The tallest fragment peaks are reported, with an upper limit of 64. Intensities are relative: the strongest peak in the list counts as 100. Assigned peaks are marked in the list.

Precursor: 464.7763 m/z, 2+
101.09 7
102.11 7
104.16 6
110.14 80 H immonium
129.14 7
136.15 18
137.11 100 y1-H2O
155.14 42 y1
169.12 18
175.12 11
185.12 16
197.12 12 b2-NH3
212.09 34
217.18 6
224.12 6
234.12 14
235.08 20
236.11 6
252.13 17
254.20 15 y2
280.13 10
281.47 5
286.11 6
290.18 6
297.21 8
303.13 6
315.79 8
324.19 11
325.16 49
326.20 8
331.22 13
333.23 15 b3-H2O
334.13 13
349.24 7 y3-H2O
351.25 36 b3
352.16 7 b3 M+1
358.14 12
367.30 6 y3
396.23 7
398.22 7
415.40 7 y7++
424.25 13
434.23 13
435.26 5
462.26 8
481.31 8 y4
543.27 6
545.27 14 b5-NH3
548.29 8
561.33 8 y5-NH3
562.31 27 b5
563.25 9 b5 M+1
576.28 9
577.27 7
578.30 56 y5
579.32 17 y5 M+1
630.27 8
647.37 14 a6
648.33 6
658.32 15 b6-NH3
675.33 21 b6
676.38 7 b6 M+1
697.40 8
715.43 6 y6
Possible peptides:
1. VNHPNIVK(+8) | firm, 99%
Mods: a heavy SILAC label on K8
Molecular formula: C35[13C]6H69N11[15N]2O11
Backbone bonds with an ion: 7 of 7
Protein: Mitogen-activated protein kinase kinase kinase 7 (MAP3K7, O43318)
Residues: 84-91
Measured neutral mass: 927.538 Da

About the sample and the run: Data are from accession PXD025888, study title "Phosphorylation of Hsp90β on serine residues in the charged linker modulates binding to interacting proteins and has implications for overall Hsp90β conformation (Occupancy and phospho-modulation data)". Origin (species): Homo sapiens. MS/MS acquired on Orbitrap Fusion. Fragment masses are of low resolution, good to about 0.5 m/z.